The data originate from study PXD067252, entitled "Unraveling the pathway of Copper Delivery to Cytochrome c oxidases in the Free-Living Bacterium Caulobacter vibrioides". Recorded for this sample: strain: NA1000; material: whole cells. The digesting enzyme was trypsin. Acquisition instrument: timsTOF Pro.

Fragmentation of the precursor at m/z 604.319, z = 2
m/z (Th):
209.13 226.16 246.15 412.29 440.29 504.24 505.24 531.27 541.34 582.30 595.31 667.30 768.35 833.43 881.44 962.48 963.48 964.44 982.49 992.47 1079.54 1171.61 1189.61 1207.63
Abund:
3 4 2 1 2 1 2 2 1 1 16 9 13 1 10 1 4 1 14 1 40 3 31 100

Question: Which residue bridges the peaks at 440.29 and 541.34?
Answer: A gap of 101.05 fits threonine (T), residue mass 101.05.

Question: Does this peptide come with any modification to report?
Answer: No, none.

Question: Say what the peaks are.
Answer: 1207.63 is precursor | 1079.54 is y9 | 595.31 is precursor-H2O 2+ | 982.49 is y8 | 768.35 is y6 | 881.44 is y7 | 667.30 is y5 | 226.16 is b2 | 209.13 is b2-NH3 | 440.29 is b4 | 531.27 is y9-H2O 2+ | 246.15 is y2 | 833.43 is b7 | 962.48 is b8 | 541.34 is b5 | 412.29 is a4 | 504.24 is y4

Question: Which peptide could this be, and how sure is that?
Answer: KPTLTYEEAR
Reliability: very strong

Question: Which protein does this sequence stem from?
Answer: Uncharacterized protein (CCNA_01026, A0A0H3C6A8), residues 116 to 125.

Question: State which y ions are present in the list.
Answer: y2, y4, y5, y6, y7, y8 and y9.

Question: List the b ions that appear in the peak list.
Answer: b2, b4, b5, b7 and b8.

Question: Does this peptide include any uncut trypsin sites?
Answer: None.